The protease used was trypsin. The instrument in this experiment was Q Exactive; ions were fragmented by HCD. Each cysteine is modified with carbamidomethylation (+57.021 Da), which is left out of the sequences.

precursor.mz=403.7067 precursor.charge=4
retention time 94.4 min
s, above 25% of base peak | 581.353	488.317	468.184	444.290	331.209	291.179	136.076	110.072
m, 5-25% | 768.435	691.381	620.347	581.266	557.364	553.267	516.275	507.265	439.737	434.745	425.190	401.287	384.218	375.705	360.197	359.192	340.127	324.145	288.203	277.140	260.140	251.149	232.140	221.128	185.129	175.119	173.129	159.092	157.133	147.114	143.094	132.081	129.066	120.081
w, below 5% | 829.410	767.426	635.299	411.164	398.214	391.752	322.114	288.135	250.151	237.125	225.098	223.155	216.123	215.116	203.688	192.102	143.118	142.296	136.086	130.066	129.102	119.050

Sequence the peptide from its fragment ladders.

The neutral mass calculated from the precursor m/z 403.7067 and charge 4+ is 1610.798 Da.

y ladder from the C-terminus, baseline water + proton = 19.018:
y1 175.119: +156.101 = R
y2 232.140: +57.021 = G
y3 331.209: +99.069 = V
y4 444.290: +113.081 = L/I
y5 581.353: +137.063 = H
y6 767.426: +186.073 = W
From the last y ion up to MH+: 844.38 = unidentified residues

b ions in order from the N-terminus, measured from a proton (1.007):
b? 340.127: +339.120 = unidentified residues
b? 411.164: +71.037 = A
b? 468.184: +57.020 = G
b? 581.266: +113.082 = L/I

Across the two ladders, b 581.266 to the complement of y 767.426: 264.12 = perhaps T + Y (order unknown)

Partial sequence: {339.120}AGL{264.12}WHLVGR. Leu and Ile weigh the same, so both are written L.

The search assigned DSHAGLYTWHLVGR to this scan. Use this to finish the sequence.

- DSH: calculated 339.118, observed 339.120
- YT: calculated 264.111, observed 264.12
Total: 1610.795 Da calculated, 1610.798 Da from the precursor.

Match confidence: very high, 99%
Peak identities:
immonium Y 136.08
y4 444.29
y5^2 291.18
immonium H 110.07
b5 468.18
y5 581.35
y3 331.21
y7^2 434.75
immonium W 159.09
y1 175.12
b6 581.27
int HL 251.15
int TWH 425.19
y8-H2O^2 507.27
y6^2 384.22
b3 340.13
y6-NH3^2 375.71
int WH 324.15
y2 232.14
int TW-CO 260.14
int AG 129.07
y8^2 516.28
int HL-CO 223.16
int TW 288.14
y6 767.43
b4 411.16
y2-NH3 215.12
b3-H2O 322.11
int SH 225.10